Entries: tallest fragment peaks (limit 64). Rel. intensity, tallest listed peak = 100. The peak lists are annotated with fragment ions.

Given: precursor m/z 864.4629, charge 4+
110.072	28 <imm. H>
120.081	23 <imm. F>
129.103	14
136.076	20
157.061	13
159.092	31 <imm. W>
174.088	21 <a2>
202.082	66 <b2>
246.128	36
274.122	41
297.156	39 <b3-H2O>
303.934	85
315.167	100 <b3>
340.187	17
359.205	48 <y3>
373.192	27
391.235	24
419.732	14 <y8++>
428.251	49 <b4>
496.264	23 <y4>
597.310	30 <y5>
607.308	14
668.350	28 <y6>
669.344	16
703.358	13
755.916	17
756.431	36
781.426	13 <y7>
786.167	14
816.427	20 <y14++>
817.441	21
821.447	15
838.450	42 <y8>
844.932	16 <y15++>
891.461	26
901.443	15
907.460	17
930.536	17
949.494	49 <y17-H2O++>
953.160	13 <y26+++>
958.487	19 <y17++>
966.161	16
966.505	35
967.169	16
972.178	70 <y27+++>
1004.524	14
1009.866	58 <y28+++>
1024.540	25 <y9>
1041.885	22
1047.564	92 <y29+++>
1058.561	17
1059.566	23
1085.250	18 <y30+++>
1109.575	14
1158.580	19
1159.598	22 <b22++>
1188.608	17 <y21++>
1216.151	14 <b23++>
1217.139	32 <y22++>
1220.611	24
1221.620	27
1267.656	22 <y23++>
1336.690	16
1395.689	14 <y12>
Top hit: NSILLGSVHTGFSLLVQGHVEELWGLATHPSR
Probability: 99%
Mods: none
Molecular formula: C156H244N44O45
Precursor error: +2.0 ppm
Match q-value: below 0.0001
Precursor neutral mass: 3453.822 Da
Order taken from the database: N1-S2, S7-H9, F12-L15, V16-Q17, H19-V20, P30-R32

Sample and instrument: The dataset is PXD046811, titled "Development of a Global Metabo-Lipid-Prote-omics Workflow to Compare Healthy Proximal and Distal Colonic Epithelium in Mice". Species: Mus musculus. Recorded for this sample: genotype: wild type; health: healthy. Proteins were cut into peptides with trypsin. Fragmentation was carried out by HCD, with Q Exactive HF-X as the instrument.